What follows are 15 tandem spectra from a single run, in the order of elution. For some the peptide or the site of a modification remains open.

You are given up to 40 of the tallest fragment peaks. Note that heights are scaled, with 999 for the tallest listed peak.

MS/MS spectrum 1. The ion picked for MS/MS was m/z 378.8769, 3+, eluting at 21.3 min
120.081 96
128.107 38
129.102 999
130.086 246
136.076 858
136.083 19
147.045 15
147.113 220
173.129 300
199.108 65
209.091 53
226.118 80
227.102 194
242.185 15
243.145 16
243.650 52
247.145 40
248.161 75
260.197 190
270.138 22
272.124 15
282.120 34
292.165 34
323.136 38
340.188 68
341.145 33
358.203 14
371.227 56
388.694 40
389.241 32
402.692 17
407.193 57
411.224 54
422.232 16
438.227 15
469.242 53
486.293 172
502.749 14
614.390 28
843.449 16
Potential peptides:
1. YKDNKPELK [0.99]
Formula: C51H83N13O16 | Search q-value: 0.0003 | Neutral mass: 1133.609 Da
Fragment annotation: 147.113 [y(1)], 260.197 [y(2)], 389.241 [y(3)], 486.293 [y(4)], 243.650 [y(4)(2+)], 614.390 [y(5)], 422.232 [y(7)(2+)], 292.165 [b(2)], 407.193 [b(3)], 129.102 [y(1)-H2O], 130.086 [y(1)-NH3], 242.185 [y(2)-H2O], 371.227 [y(3)-H2O], 199.108 [PE-CO internal], 209.091 [PE-H2O internal], 227.102 [PE internal], 243.145 [NK internal], 340.188 [PEL internal], 469.242 [NKPE internal], 136.076 [imm Y]

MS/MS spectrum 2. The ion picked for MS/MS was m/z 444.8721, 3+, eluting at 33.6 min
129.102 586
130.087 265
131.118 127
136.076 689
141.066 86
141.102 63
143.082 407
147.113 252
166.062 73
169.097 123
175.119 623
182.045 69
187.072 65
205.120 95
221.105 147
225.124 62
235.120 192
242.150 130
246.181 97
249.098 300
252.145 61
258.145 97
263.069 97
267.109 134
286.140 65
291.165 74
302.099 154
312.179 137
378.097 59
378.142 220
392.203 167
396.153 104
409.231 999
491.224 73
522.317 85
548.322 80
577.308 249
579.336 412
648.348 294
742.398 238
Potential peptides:
1. AAADDM(+15.99)YGIPHR [0.99]
Formula: C56H85N17O19S | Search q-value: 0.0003 | Neutral mass: 1331.594 Da
Fragment annotation: 175.119 [y(1)], 312.179 [y(2)], 409.231 [y(3)], 205.120 [y(3)(2+)], 522.317 [y(4)], 579.336 [y(5)], 742.398 [y(6)], 143.082 [b(2)], 392.203 [y(3)-NH3], 187.072 [AD internal], 235.120 [PH internal], 263.069 [DM(+15.99) internal], 302.099 [ADD internal], 378.097 [DDM(+15.99) internal], 136.076 [imm Y]

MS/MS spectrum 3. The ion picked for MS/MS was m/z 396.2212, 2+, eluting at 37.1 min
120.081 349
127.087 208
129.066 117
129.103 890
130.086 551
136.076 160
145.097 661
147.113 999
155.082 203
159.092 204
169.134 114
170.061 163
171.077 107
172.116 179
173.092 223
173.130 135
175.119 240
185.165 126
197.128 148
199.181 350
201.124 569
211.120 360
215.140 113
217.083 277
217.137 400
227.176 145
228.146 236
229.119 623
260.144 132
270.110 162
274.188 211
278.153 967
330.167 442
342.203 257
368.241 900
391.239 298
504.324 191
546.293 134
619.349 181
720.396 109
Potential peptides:
1. ATDIIMK [0.99]
Formula: C34H62N8O11S | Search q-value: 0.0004 | Neutral mass: 790.428 Da
Fragment annotation: 147.113 [y(1)], 278.153 [y(2)], 391.239 [y(3)], 504.324 [y(4)], 619.349 [y(5)], 720.396 [y(6)], 173.092 [b(2)], 129.103 [y(1)-H2O], 130.086 [y(1)-NH3], 260.144 [y(2)-H2O], 155.082 [b(2)-H2O], 270.110 [b(3)-H2O], 145.097 [a(2)], 330.167 [TDI internal], 342.203 [DII internal]

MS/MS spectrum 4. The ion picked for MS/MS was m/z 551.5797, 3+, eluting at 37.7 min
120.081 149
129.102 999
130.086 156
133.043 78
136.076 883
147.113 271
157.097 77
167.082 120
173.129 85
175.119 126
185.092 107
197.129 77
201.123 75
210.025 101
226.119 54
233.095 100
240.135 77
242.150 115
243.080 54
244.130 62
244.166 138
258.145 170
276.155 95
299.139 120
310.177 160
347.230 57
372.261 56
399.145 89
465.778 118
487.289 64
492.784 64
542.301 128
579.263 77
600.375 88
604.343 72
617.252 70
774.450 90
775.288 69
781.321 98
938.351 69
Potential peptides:
1. GVC(+57.02)THFAVSDSTDEK [0.90]
Formula: C68H105N19O27S | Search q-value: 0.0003 | Neutral mass: 1651.717 Da
Fragment annotation: 147.113 [y(1)], 276.155 [y(2)], 579.263 [y(5)], 781.321 [y(7)], 157.097 [b(2)], 130.086 [y(1)-NH3], 258.145 [y(2)-H2O], 129.102 [a(2)], 399.145 [C(+57.02)TH internal], 120.081 [imm F], 133.043 [imm C(cam)]

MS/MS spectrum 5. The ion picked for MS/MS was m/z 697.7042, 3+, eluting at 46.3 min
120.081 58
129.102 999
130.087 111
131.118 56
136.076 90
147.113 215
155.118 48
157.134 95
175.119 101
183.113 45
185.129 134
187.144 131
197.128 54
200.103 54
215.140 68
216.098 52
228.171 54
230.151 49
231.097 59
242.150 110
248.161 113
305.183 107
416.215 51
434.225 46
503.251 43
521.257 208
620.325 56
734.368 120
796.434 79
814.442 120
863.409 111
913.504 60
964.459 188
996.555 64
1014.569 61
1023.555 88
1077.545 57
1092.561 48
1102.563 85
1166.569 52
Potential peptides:
1. KIAAQTGGSVTLTENVSEGTK [0.99]
Formula: C87H151N25O34 | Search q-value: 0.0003 | Neutral mass: 2090.091 Da
Fragment annotation: 147.113 [y(1)], 248.161 [y(2)], 305.183 [y(3)], 434.225 [y(4)], 521.257 [y(5)], 620.325 [y(6)], 734.368 [y(7)], 863.409 [y(8)], 964.459 [y(9)], 1077.545 [y(10)], 814.442 [b(9)], 913.504 [b(10)], 129.102 [y(1)-H2O], 130.087 [y(1)-NH3], 230.151 [y(2)-H2O], 416.215 [y(4)-H2O], 503.251 [y(5)-H2O], 796.434 [b(9)-H2O], 996.555 [b(11)-H2O], 157.134 [IA-CO internal], 185.129 [IA internal], 187.144 [TL-CO internal], 197.128 [TL-H2O internal], 200.103 [AQ internal], 215.140 [TL internal], 216.098 [TGG internal], 231.097 [TE internal]

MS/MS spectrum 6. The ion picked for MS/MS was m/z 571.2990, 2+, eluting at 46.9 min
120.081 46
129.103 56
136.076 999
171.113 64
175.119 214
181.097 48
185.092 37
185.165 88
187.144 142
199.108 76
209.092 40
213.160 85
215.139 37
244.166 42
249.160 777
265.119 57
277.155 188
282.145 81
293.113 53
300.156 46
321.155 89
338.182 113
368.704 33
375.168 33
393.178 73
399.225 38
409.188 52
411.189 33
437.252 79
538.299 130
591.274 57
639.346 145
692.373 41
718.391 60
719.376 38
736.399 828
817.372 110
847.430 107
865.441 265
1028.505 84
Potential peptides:
1. LYEPTTVYR [0.99]
Formula: C53H80N12O16 | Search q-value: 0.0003 | Neutral mass: 1140.583 Da
Fragment annotation: 175.119 [y(1)], 338.182 [y(2)], 437.252 [y(3)], 538.299 [y(4)], 639.346 [y(5)], 736.399 [y(6)], 368.704 [y(6)(2+)], 865.441 [y(7)], 1028.505 [y(8)], 277.155 [b(2)], 321.155 [y(2)-NH3], 718.391 [y(6)-H2O], 719.376 [y(6)-NH3], 847.430 [y(7)-H2O], 249.160 [a(2)], 171.113 [PT-CO internal], 181.097 [PT-H2O internal], 199.108 [PT internal], 265.119 [YE-CO internal], 282.145 [PTT-H2O internal], 293.113 [YE internal], 300.156 [PTT internal], 399.225 [PTTV internal], 136.076 [imm Y]

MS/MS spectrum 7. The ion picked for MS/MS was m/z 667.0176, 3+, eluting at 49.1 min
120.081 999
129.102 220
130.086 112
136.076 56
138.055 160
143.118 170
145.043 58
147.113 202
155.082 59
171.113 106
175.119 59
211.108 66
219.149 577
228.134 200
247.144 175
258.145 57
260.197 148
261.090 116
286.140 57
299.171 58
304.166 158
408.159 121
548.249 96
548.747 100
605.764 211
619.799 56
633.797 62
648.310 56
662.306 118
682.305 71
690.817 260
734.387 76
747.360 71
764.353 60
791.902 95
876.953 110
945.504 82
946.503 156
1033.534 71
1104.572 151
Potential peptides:
1. VFGIDTNSSSRPNHNIIK [0.90]
Formula: C86H139N27O28 | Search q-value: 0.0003 | Neutral mass: 1998.031 Da
Fragment annotation: 147.113 [y(1)], 260.197 [y(2)], 734.387 [y(13)(2+)], 791.902 [y(14)(2+)], 876.953 [y(16)(2+)], 247.144 [b(2)], 304.166 [b(3)], 129.102 [y(1)-H2O], 130.086 [y(1)-NH3], 219.149 [a(2)], 143.118 [GI-CO internal], 171.113 [GI internal], 228.134 [NI internal], 286.140 [GID internal], 120.081 [imm F]

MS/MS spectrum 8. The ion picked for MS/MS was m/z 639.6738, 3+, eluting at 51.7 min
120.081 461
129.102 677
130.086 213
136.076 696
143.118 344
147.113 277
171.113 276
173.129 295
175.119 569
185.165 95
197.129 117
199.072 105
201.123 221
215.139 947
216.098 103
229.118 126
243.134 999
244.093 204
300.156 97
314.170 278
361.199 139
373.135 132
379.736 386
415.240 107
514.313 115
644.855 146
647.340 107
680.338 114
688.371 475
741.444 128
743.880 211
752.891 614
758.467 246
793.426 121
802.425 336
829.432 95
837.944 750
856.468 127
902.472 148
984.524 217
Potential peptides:
1. LEAVESSSIQDNIVTRR [0.99]
Formula: C79H137N25O30 | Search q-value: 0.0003 | Neutral mass: 1916.000 Da
Fragment annotation: 175.119 [y(1)], 758.467 [y(6)], 379.736 [y(6)(2+)], 644.855 [y(11)(2+)], 688.371 [y(12)(2+)], 752.891 [y(13)(2+)], 802.425 [y(14)(2+)], 837.944 [y(15)(2+)], 902.472 [y(16)(2+)], 243.134 [b(2)], 314.170 [b(3)], 415.240 [y(3)-NH3], 514.313 [y(4)-NH3], 741.444 [y(6)-NH3], 856.468 [y(7)-NH3], 984.524 [y(8)-NH3], 743.880 [y(13)-H2O(2+)], 793.426 [y(14)-H2O(2+)], 829.432 [y(15)-NH3(2+)], 215.139 [a(2)], 143.118 [AV-CO internal], 171.113 [AV internal], 173.129 [SI-CO internal], 201.123 [SI internal], 216.098 [QD-CO internal], 229.118 [VE internal], 244.093 [QD internal], 300.156 [EAV internal]

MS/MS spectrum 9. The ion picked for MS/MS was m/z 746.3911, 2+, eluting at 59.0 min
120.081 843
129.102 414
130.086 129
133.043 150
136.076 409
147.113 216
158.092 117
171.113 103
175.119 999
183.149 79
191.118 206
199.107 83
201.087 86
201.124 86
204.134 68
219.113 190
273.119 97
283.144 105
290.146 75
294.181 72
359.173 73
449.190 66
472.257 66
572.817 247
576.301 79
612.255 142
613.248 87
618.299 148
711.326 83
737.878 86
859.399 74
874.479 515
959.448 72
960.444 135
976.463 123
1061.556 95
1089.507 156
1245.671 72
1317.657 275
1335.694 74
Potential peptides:
1. FAENRPFNLIDR [0.99]
Formula: C67H102N20O19 | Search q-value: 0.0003 | Neutral mass: 1490.768 Da
Fragment annotation: 175.119 [y(1)], 290.146 [y(2)], 874.479 [y(7)], 572.817 [y(9)(2+)], 219.113 [b(2)], 618.299 [b(5)], 976.463 [b(8)], 1317.657 [b(11)], 158.092 [y(1)-NH3], 273.119 [y(2)-NH3], 191.118 [a(2)], 737.878 [precursor-NH3(2+)], 201.087 [AE internal], 359.173 [PFN internal], 472.257 [PFNL internal], 120.081 [imm F]

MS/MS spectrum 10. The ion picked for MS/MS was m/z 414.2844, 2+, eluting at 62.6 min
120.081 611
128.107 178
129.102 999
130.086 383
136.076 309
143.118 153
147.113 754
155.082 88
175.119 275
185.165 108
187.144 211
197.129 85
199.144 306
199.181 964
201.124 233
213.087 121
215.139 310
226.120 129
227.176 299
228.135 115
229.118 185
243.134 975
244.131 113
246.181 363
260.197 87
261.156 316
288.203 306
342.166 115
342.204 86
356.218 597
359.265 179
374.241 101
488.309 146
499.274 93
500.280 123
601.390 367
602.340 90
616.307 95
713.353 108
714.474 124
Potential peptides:
1. IIIEIVK [0.99]
Formula: C40H74N8O10 | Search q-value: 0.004 | Neutral mass: 826.554 Da
Fragment annotation: 147.113 [y(1)], 246.181 [y(2)], 359.265 [y(3)], 488.309 [y(4)], 601.390 [y(5)], 714.474 [y(6)], 227.176 [b(2)], 129.102 [y(1)-H2O], 130.086 [y(1)-NH3], 199.181 [a(2)], 342.204 [EIV internal], 356.218 [IIE internal]

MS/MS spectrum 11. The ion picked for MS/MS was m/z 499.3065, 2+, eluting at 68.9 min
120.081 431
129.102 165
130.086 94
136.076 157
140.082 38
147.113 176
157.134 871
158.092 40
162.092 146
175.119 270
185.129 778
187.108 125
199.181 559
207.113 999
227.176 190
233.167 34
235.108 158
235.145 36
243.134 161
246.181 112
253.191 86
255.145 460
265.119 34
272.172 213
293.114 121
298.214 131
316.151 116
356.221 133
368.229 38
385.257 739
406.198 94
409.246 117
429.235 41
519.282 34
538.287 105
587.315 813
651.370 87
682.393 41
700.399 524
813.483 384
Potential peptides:
1. ALLISDLPR [0.99]
Formula: C45H80N12O13 | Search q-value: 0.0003 | Neutral mass: 996.598 Da
Fragment annotation: 175.119 [y(1)], 272.172 [y(2)], 385.257 [y(3)], 587.315 [y(5)], 700.399 [y(6)], 813.483 [y(7)], 185.129 [b(2)], 298.214 [b(3)], 158.092 [y(1)-NH3], 255.145 [y(2)-NH3], 368.229 [y(3)-NH3], 682.393 [y(6)-H2O], 157.134 [a(2)], 199.181 [LL-CO internal], 227.176 [LL internal], 316.151 [ISD internal], 429.235 [LISD internal]

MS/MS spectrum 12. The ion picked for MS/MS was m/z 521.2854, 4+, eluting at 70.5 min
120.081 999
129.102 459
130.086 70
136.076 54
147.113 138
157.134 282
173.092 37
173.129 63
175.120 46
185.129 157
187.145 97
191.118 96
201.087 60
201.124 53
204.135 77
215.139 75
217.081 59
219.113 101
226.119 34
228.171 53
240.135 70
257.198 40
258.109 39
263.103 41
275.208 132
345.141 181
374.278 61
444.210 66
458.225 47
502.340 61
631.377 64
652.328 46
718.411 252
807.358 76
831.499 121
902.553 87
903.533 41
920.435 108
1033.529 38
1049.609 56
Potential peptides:
1. LAEEKFDSIFALSEQVKK [0.99]
Formula: C95H152N22O30 | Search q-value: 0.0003 | Neutral mass: 2081.112 Da
Fragment annotation: 147.113 [y(1)], 275.208 [y(2)], 374.278 [y(3)], 502.340 [y(4)], 631.377 [y(5)], 718.411 [y(6)], 831.499 [y(7)], 1049.609 [y(9)], 185.129 [b(2)], 920.435 [b(8)], 1033.529 [b(9)], 129.102 [y(1)-H2O], 130.086 [y(1)-NH3], 257.198 [y(2)-H2O], 157.134 [a(2)], 173.092 [AE-CO internal], 173.129 [SI-CO internal], 191.118 [FA-CO internal], 201.087 [AE internal], 201.124 [SI internal], 217.081 [SE internal], 219.113 [FA internal], 228.171 [VK internal], 258.109 [EQ internal], 263.103 [FD internal], 345.141 [SEQ internal], 444.210 [SEQV internal], 458.225 [AEEK internal], 120.081 [imm F]

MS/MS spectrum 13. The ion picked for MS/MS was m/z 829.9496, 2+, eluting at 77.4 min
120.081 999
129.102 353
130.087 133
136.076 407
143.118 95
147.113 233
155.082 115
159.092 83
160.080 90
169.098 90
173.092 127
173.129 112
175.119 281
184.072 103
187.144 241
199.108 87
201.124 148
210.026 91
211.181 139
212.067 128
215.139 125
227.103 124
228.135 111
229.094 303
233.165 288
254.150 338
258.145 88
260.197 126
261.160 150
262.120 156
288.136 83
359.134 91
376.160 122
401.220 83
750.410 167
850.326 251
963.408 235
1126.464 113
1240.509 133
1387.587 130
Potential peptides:
1. NNFQALLNNLQIEK [0.60]
Neutral mass: 1657.885 Da
Fragment annotation: 147.113 [y(1)], 229.094 [b(2)], 376.160 [b(3)], 129.102 [y(1)-H2O], 130.087 [y(1)-NH3], 258.145 [y(2)-H2O], 212.067 [b(2)-NH3], 359.134 [b(3)-NH3], 120.081 [imm F]

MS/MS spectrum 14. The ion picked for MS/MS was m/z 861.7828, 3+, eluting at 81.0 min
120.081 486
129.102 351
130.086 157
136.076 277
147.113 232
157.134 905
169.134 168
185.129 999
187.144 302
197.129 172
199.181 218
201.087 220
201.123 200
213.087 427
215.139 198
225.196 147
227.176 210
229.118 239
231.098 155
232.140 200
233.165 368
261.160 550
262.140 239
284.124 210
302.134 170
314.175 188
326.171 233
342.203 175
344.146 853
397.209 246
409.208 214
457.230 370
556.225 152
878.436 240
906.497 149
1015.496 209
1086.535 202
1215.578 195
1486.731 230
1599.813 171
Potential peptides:
1. LAETIDDLILSAIEAHNQNLFDK [0.99]
Formula: C114H183N29O39 | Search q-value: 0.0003 | Neutral mass: 2582.327 Da
Fragment annotation: 147.113 [y(1)], 262.140 [y(2)], 409.208 [y(3)], 878.436 [y(7)], 1015.496 [y(8)], 1086.535 [y(9)], 1215.578 [y(10)], 1486.731 [y(13)], 1599.813 [y(14)], 185.129 [b(2)], 314.175 [b(3)], 129.102 [y(1)-H2O], 130.086 [y(1)-NH3], 397.209 [b(4)-H2O], 157.134 [a(2)], 187.144 [TI-CO internal], 197.129 [TI-H2O internal], 199.181 [LI-CO internal], 201.087 [AE internal], 201.123 [LS internal], 213.087 [ET-H2O internal], 215.139 [TI internal], 227.176 [LI internal], 229.118 [ID internal], 231.098 [ET internal], 233.165 [LF-CO internal], 261.160 [LF internal], 284.124 [AET-H2O internal], 302.134 [AET internal], 342.203 [DLI internal], 344.146 [IDD internal], 457.230 [IDDL internal], 120.081 [imm F]

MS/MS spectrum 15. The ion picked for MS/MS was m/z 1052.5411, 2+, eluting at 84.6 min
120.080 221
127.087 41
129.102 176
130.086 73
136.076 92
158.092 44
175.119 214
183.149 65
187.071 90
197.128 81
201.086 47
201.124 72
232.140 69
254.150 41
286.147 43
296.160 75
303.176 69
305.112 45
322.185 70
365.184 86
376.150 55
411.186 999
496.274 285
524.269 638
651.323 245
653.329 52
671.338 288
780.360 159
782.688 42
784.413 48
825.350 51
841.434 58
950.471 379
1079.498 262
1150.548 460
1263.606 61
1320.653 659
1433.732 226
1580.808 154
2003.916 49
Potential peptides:
1. (-17.03)-QIADLFLGLAEGLEGGSFAGR [0.99]
Formula: C95H146N24O30 | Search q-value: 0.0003 | Neutral mass: 2103.068 Da
Fragment annotation: 175.119 [y(1)], 232.140 [y(2)], 303.176 [y(3)], 651.323 [y(7)], 780.360 [y(8)], 950.471 [y(10)], 1079.498 [y(11)], 1150.548 [y(12)], 1320.653 [y(14)], 1433.732 [y(15)], 1580.808 [y(16)], 296.160 [b(3)], 411.186 [b(4)], 524.269 [b(5)], 671.338 [b(6)], 784.413 [b(7)], 841.434 [b(8)], 158.092 [y(1)-NH3], 286.147 [y(3)-NH3], 653.329 [b(6)-H2O], 197.128 [a(2)], 496.274 [a(5)], 187.071 [AD internal], 201.086 [AE internal], 120.080 [imm F]

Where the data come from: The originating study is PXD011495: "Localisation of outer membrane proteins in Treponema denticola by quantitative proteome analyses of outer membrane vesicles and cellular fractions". Derived from Treponema denticola ATCC 35405. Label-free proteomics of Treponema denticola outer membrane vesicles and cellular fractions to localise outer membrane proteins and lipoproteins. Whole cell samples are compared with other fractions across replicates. Conditions of this sample: strain: ATCC 35405. Peptides were generated by digestion with trypsin. Recorded with HCD fragmentation (instrument: Q Exactive).